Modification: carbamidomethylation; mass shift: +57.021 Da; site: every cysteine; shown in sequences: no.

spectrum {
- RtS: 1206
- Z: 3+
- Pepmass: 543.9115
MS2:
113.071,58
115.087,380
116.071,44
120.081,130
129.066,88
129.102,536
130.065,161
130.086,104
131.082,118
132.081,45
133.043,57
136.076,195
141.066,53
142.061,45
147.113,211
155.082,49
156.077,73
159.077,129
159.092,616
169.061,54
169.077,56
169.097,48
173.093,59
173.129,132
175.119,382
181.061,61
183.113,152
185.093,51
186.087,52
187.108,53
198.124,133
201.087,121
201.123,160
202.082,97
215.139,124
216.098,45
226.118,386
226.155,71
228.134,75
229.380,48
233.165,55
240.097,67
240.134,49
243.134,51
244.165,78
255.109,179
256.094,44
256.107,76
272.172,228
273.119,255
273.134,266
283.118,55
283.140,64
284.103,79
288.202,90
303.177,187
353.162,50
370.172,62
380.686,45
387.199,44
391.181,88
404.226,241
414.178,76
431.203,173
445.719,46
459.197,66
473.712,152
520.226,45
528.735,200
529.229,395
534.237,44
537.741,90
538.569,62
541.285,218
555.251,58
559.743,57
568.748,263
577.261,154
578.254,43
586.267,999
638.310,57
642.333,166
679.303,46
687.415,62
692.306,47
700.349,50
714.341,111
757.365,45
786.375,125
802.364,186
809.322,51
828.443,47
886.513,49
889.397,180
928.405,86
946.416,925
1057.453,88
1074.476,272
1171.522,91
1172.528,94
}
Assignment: ASNWPQGSCTHTQR - 0.99
Chemical formula: C66H100N24O23S
Calculated mass: 1628.7114 Da
Mass error: +0.8 ppm
Share of listed intensity explained: 56%
Neutral mass: 1628.713 Da
Order not fixed by the main ion series: A1-S2
Peak labels: y10²⁺ 586.27 | y8 946.42 | imm(W) 159.09 | y9-NH3²⁺ 529.23 | internal-PQ 226.12 | y1 175.12 | y9 1074.48 | b3 273.12 | y3 404.23 | y4 541.29 | y9-H2O²⁺ 528.74 | y2 303.18 | y6 802.36 | y7 889.40 | b3-H2O 255.11 | a4 431.20 | y5 642.33 | y10-H2O²⁺ 577.26 | y8²⁺ 473.71 | internal-PQ-CO 198.12 | b2 159.08 | a2 131.08 | internal-SN 202.08 | y10 isotope 1172.53 | y10 1171.52 | y9²⁺ 537.74 | y9-NH3 1057.45 | y8-H2O 928.41 | b4 459.20 | internal-PQG 283.14 | internal-PQGS 370.17 | imm(C(cam)) 133.04 | b2-H2O 141.07 | internal-QG 186.09 | y11²⁺ 679.30 | y3-NH3 387.20 | b3-NH3 256.09

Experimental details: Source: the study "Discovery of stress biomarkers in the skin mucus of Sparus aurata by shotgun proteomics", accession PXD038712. The material is from Sparus aurata. Experimental condition: material: skin mucus; treatment: hypoxia. Digestion was done with trypsin. Note that the instrument was Q Exactive.